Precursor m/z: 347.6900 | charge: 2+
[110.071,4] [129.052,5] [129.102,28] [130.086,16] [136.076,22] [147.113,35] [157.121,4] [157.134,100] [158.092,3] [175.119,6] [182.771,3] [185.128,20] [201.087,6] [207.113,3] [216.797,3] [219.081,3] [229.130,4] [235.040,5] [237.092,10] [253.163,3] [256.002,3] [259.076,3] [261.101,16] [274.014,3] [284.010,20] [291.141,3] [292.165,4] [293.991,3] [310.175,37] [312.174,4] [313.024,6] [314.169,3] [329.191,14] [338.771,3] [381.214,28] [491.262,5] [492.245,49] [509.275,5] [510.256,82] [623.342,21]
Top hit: ALQ(deam)AYK, probability 90%
Modifications: deamidation on Q3
Calculated mass: 693.3697 Da
Precursor mass error: -6.2 ppm
Bond coverage: 5 of 5
Order taken from the database: none
Fragment annotation:
129.102	y1-H2O
130.086	y1-NH3
136.076	imm Y
147.113	y1
157.134	a2
185.128	b2
201.087	internal Q(deam)A
292.165	y2-H2O
310.175	y2
312.174	y5^2
314.169	b3
381.214	y3
492.245	y4-H2O
510.256	y4
623.342	y5

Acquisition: The sample material stems from Homo sapiens. Tandem mass spectra were obtained by HCD.